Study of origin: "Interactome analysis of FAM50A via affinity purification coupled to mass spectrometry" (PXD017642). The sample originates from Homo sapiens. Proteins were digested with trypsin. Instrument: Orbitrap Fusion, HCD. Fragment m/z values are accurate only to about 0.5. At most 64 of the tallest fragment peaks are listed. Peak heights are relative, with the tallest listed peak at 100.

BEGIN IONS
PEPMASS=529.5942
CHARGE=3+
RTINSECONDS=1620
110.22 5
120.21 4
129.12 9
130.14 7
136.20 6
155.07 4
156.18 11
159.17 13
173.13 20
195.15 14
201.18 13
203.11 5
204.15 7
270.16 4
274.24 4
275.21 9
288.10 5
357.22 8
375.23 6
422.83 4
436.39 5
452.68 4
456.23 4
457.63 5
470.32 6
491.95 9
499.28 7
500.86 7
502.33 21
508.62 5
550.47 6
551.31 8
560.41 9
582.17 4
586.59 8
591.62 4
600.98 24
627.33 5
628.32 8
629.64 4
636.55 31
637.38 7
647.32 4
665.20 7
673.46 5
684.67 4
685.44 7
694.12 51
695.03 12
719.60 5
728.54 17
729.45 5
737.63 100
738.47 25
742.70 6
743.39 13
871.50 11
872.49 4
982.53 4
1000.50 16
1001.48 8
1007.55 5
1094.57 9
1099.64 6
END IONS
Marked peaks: 204.15 y2; 275.21 y3; 499.28 y5; 628.32 y6; 743.39 y7; 871.50 y8; 436.39 y8++; 1000.50 y9; 500.86 y9++; 1099.64 y10; 550.47 y10++; 600.98 y11++; 636.55 y12++; 694.12 y13++; 737.63 y14++; 201.18 b2; 422.83 b8++; 129.12 y1-H2O; 982.53 y9-H2O; 728.54 y14-H2O++; 470.32 b5-H2O; 173.13 a2; 288.10 a3; 491.95 y9-H2O++ or y14+++; 110.22 imm H; 872.49 y8 isotope; 1001.48 y9 isotope
Interpretation: LSDATVEKDESHAGK
Confidence: 99%
Mods: none
Formula: C65H107N19O27
Mass error: +1.5 ppm
Taxon: Homo sapiens
Neutral mass: 1585.761 Da
Order not shown by the fragments: S11-H12, G14-K15